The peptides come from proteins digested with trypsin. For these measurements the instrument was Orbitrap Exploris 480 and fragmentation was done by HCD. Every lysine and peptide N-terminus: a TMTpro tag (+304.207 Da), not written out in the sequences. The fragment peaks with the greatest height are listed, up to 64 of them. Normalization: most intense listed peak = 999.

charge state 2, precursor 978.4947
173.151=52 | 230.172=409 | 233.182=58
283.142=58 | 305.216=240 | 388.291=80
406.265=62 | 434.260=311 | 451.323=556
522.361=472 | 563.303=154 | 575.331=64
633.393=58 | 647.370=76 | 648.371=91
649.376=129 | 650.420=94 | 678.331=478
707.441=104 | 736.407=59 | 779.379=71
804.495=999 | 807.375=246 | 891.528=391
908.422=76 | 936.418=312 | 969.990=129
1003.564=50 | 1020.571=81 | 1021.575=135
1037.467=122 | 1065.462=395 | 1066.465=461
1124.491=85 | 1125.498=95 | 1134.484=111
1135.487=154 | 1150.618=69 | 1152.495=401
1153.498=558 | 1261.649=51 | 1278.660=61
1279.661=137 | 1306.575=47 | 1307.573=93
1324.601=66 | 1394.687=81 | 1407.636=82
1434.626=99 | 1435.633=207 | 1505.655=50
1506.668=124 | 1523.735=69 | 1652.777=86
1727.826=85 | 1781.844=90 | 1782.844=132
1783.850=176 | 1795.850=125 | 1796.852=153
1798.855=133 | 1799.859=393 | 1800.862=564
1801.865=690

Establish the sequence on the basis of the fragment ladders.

The precursor at m/z 978.4947, charge 2+, has a neutral mass of 1954.975 Da.

y-ion ladder, read starting at the C-terminus, from H2O plus a proton (19.018):
y1 451.323: +432.305 = K(+304.21)
y2 522.361: +71.038 = A
y3 650.420: +128.059 = Q
y4 707.441: +57.021 = G
y5 804.495: +97.054 = P
y6 891.528: +87.033 = S
y7 1020.571: +129.043 = E
y9 1278.660: +258.089 = perhaps E + E
What is left from the last y ion to MH+: 677.32 = an unresolved gap

Beginning at a proton (1.007), read the b ions from the N-terminus:
b1 434.260: +433.253 = E with the terminal +304.21
b2 563.303: +129.043 = E
b3 678.331: +115.028 = D
b4 807.375: +129.044 = E
b5 936.418: +129.043 = E
b6 1065.462: +129.044 = E
b7 1152.495: +87.033 = S
b9 1306.575: +154.080 = perhaps G + P (order unknown)
b10 1434.626: +128.051 = Q
b11 1505.655: +71.029 = A
The gap from the last b ion to the whole peptide (MH+, less water) is 432.32, which corresponds to K(+304.21)

So the match is EEDEEESPGQAK, and its mass works out to 1954.962 Da.

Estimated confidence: near certain, 99%
Assigned peaks:
y_5: 804.495
b_7 isotope: 1153.498
y_1: 451.323
b_3: 678.331
y_2: 522.361
b_6 isotope: 1066.465
b_7: 1152.495
b_6: 1065.462
y_6: 891.528
b_5: 936.418
b_1: 434.260
b_4: 807.375
tag ion: 305.216
b_7-H2O isotope: 1135.487
b_2: 563.303
parent-NH3++: 969.990
a_6: 1037.467
b_7-H2O: 1134.484
y_4: 707.441
b_10: 1434.626
y_3: 650.420
y_7: 1020.571
a_5: 908.422
a_4: 779.379
a_1: 406.265
y_9: 1278.660
internal-PGQ: 283.142
y_3-NH3: 633.393
b_11: 1505.655
b_9: 1306.575